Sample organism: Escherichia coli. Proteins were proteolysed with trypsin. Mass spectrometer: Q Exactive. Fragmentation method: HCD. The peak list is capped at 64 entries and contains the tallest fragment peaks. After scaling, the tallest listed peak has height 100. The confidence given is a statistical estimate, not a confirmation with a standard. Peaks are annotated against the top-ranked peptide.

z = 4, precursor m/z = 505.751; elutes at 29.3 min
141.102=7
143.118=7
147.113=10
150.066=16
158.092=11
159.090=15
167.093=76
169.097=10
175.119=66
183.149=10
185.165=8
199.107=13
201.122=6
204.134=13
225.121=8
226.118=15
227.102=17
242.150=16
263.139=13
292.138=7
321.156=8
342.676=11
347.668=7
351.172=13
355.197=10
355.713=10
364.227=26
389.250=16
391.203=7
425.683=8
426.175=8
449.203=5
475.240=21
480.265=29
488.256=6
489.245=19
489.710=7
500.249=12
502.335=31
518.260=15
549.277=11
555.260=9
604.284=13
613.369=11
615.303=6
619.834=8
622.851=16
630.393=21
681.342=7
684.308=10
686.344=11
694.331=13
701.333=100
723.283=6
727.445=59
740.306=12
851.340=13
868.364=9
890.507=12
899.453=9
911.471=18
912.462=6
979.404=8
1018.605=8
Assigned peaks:
y1 175.119
y3 475.240
y4 604.284
y5 701.333
y5^2+ 351.172
y7 911.471
b2 242.150
b9^2+ 555.260
y1-NH3 158.092
y5-NH3 684.308
b2-NH3 225.121
int. NSSH 426.175
imm. W 159.090
Possible peptides:
1) IQQNSSHWQPLPEYHR | 90%
PTMs: none | Monoisotopic mass: 2018.9711 Da | Explained intensity: 31% | Bond coverage: 6 of 15 | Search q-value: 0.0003 | Protein match: Glyoxylate/hydroxypyruvate reductase A (ghrA, Q8X9K1) | Protein positions: 119-134 | Organism: Escherichia coli